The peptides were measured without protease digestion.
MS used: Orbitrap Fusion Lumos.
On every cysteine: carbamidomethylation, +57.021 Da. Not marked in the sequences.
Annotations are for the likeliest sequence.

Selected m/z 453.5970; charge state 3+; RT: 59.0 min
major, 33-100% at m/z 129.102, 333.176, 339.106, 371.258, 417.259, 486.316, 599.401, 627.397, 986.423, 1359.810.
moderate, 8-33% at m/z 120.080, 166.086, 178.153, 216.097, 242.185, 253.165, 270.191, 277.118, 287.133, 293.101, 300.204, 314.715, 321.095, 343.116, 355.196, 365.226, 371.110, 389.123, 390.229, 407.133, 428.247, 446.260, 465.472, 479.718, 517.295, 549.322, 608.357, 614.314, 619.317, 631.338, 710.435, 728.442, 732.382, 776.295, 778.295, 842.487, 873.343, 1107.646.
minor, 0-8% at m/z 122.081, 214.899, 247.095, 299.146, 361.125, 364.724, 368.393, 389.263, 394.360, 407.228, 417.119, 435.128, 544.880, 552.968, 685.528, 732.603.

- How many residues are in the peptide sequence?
  Length: 12 residues.

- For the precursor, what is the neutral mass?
  Result 1357.769 Da; calc: (m/z − 1.00728) × 3.

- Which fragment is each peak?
  y3: 333.176
y4: 446.260
y5: 517.295
y6: 631.338
y7: 732.382
b2: 270.191
b3: 417.259
b5: 627.397
b6: 728.442
b6^2: 364.724
b7: 842.487
y4-H2O: 428.247
y6-NH3: 614.314
b2-NH3: 253.165
b6-H2O: 710.435
a3: 389.263
a5: 599.401
internal TNA: 287.133
imm. F: 120.080

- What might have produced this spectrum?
  1. LRFPLTNAIKDA (confidence 99%)

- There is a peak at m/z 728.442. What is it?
  What appears at m/z 728.442 is b6, namely the first 6 residues (LRFPLT), charge 1+.